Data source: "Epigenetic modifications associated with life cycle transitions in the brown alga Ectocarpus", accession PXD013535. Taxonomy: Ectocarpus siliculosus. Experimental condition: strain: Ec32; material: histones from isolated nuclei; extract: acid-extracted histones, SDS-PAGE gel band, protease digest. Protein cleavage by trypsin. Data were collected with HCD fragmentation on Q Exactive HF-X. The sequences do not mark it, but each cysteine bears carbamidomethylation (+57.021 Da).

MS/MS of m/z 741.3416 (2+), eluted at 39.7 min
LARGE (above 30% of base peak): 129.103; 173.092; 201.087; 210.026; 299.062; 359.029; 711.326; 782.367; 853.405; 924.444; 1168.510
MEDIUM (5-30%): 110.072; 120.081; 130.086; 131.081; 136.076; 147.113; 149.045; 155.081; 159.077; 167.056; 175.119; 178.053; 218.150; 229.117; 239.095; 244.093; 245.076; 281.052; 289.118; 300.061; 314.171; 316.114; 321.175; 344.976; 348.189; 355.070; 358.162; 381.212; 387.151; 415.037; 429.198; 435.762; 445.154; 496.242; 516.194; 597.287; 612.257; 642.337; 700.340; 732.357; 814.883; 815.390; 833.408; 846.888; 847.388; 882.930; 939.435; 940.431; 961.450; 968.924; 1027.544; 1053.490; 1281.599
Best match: AEIDEAAANTDYAK
Est. probability: 99%
Calculated monoisotopic mass: 1480.6682 Da
Matched intensity: 54%
Bond coverage: 12 of 13
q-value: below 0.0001
From protein: Myosin 29 (Esi_0079_0061, D7G6N9)
Residues: 1137-1150
Precursor neutral mass: 1480.669 Da
Fragment ions:
- y1-18, 129.10
- y1-17, 130.09
- immonium Y, 136.08
- y1, 147.11
- a2, 173.09
- b2, 201.09
- y2, 218.15
- int(ID), 229.12
- int(DE), 245.08
- b3, 314.17
- int(DEA), 316.11
- int(EID), 358.16
- y3, 381.21
- int(DEAA), 387.15
- b4, 429.20
- y4, 496.24
- y5, 597.29
- y6, 711.33
- y7, 782.37
- y8, 853.41
- y9, 924.44
- y10, 1053.49
- y11, 1168.51
- y12, 1281.60